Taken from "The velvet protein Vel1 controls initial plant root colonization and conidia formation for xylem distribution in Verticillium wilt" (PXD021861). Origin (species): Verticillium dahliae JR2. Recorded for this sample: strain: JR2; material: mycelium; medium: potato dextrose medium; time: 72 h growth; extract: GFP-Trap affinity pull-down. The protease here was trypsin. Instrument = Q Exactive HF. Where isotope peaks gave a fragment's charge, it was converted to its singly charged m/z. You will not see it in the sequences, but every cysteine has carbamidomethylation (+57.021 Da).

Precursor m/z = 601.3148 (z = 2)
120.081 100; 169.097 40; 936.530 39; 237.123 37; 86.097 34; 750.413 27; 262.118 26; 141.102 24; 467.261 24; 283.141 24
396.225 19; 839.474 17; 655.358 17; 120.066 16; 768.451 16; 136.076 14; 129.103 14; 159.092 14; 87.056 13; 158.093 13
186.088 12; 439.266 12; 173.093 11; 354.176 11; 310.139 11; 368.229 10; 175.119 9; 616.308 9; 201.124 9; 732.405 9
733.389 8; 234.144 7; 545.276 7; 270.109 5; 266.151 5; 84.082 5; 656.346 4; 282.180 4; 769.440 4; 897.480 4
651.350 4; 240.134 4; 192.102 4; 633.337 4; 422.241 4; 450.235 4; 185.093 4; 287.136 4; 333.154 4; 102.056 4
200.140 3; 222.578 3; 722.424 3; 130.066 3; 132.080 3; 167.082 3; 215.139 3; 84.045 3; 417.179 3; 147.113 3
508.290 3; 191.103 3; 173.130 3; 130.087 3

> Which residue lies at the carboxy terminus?
The residue is threonine (T).

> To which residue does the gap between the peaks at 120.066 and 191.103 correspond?
The gap is 71.037, which matches alanine (A), residue mass 71.037.

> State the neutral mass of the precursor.
1200.615 Da, where the mass equals 2 times (m/z − 1.00728).

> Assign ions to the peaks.
imm(L/I) = 86.097, imm(N) = 87.056, y1-H2O = 102.056, y1 = 120.066, imm(F) = 120.081, a2 = 141.102, internal AN-CO = 158.093, internal PS-H2O = 167.082, b2 = 169.097, y2-H2O = 173.093, internal PS = 185.093, internal AN = 186.088, y2 = 191.103, b3 = 240.134, internal FN = 262.118, internal PAN = 283.141, y3-H2O = 287.136, internal FNA = 333.154, b4 = 354.176, internal PANL = 396.225, a5 = 439.266, b5-NH3 = 450.235, b5 = 467.261, internal PSVFNA = 616.308, b7-H2O = 633.337, b7 = 651.350, a8 = 722.424, b8-H2O = 732.405, b8-NH3 = 733.389, b8 = 750.413, b9 = 897.480

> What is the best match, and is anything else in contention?
APANLPSVFNAT 99%

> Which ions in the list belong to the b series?
b2, b3, b4, b5, b7, b8 and b9.